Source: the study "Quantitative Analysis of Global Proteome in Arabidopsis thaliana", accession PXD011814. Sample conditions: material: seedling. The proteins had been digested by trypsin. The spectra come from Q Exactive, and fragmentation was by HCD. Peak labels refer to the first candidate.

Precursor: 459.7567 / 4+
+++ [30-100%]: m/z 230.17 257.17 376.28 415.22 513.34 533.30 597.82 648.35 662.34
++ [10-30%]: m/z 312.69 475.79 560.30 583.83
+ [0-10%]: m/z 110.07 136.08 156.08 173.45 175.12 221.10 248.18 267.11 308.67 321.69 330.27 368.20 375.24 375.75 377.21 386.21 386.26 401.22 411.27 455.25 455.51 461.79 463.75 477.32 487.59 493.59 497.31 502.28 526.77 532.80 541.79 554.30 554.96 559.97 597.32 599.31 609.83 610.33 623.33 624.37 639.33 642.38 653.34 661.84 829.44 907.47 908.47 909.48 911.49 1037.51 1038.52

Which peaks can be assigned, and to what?
110.07: imm H; 136.08: imm Y; 230.17: cleaved tag; 257.17: y2^2+; 267.11: int. EH; 312.69: y3-18^2+; 321.69: y3^2+; 375.75: b2^2+; 376.28: y1; 377.21: y4-18^2+; 386.21: y4^2+; 411.27: b3^2+; 455.25: precursor-18^4+; 455.51: precursor-17^4+; 475.79: b4^2+; 487.59: b8^3+; 513.34: y2; 533.30: b5^2+; 597.82: b6^2+; 624.37: y3-18; 642.38: y3; 653.34: b7-18^2+; 662.34: b7^2+

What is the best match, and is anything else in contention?
(tmt)-YK(tmt)AEDEEHK(tmt)
P(correct): 99%

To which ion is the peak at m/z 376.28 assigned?
The signal at m/z 376.28 is annotated y1: the last residue (K), charge 1+.

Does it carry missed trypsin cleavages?
Missed cleavages: 1; C-terminal to K2.

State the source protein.
Heat shock 70 kDa protein 4 (HSP70-4, Q9LHA8), residues 531 to 539; number of other genes with the same peptide: 1.